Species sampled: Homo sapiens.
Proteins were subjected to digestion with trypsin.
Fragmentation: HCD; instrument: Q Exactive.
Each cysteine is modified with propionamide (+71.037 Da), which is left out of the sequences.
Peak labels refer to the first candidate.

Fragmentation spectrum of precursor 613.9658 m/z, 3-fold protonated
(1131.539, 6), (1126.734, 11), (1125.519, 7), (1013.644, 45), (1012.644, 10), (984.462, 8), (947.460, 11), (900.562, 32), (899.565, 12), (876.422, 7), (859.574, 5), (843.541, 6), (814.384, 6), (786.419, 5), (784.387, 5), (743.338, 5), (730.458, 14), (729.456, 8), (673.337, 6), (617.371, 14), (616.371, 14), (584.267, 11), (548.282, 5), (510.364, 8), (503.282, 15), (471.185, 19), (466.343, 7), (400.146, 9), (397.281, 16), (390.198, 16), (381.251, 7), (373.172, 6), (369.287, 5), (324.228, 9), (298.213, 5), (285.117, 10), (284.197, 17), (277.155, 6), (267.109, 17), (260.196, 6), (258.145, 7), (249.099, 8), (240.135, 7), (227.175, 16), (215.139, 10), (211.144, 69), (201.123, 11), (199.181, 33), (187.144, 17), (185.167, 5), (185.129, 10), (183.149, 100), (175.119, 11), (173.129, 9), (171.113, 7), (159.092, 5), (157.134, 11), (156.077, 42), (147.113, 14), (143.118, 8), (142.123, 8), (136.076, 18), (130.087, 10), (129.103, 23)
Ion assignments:
156.077	y1
471.185	y4
267.109	y2-18
187.144	a2
584.267	y5
285.117	y2
215.139	b2
400.146	y3
984.462	y9
1125.519	b10-18
1131.539	y10
784.387	y7
Top candidate: ITDLEHFAESLIADEH [99%]
Mods: none
Formula: C81H122N20O29
Calculated mass: 1838.8687 Da
Explained intensity: 18%
Bonds covered: 9 of 15
Organism: Homo sapiens
Observed mass: 1838.876 Da